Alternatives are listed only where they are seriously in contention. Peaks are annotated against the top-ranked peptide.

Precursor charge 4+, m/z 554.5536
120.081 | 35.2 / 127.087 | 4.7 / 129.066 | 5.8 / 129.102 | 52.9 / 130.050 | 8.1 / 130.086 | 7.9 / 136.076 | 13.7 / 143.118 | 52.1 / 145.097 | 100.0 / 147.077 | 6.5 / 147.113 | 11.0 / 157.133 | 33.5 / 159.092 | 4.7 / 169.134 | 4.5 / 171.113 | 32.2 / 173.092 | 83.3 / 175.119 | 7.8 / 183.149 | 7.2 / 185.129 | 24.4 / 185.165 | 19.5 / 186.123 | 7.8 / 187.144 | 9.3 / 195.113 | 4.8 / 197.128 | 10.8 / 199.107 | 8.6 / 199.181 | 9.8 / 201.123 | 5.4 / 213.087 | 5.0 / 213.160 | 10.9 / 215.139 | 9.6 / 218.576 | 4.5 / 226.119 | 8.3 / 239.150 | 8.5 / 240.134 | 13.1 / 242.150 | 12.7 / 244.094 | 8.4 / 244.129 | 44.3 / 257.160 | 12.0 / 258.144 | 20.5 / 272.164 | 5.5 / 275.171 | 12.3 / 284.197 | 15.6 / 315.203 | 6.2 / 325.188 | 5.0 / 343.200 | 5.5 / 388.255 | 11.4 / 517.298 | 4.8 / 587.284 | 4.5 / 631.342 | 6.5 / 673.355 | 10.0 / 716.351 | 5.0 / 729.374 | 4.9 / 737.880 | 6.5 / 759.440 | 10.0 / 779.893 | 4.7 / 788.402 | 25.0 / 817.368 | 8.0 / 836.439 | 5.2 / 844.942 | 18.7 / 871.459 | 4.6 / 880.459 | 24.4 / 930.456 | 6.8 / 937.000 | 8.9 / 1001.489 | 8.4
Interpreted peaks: 147.113 -> y1; 275.171 -> y2; 388.255 -> y3; 517.298 -> y4; 631.342 -> y5; 759.440 -> y6; 673.355 -> y11(2+); 737.880 -> y12(2+); 788.402 -> y13(2+); 844.942 -> y14(2+); 880.459 -> y15(2+); 937.000 -> y16(2+); 173.092 -> b2; 244.129 -> b3; 343.200 -> b4; 129.102 -> y1-H2O; 130.086 -> y1-NH3; 257.160 -> y2-H2O; 258.144 -> y2-NH3; 779.893 -> y13-NH3(2+); 836.439 -> y14-NH3(2+); 871.459 -> y15-H2O(2+); 226.119 -> b3-H2O; 325.188 -> b4-H2O; 145.097 -> a2; 315.203 -> a4; 143.118 -> int. AV-CO; 157.133 -> int. LA-CO; 171.113 -> int. AV; 185.129 -> int. LA; 185.165 -> int. VL-CO; 187.144 -> int. LT-CO; 197.128 -> int. LT-H2O; 213.160 -> int. VL; 215.139 -> int. LT; 242.150 -> int. LQ; 244.094 -> int. NE; 284.197 -> int. AVL
What it could be:
#1 TAAVLALTEVRSEDKNELQK: 0.99
PTMs: none
Molecular formula: C94H163N27O34
Theoretical neutral mass: 2214.1856 Da
Error: -0.1 ppm
Share of listed intensity explained: 78%
Bond coverage: 14 of 19
Order not shown by the fragments: T1-A2, V10-D14

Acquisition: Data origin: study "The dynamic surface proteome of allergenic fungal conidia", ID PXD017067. Sample conditions: organism: Alternaria alternata; material: resting conidia. Protein cleavage by trypsin. Measurements were performed with Q Exactive as the instrument.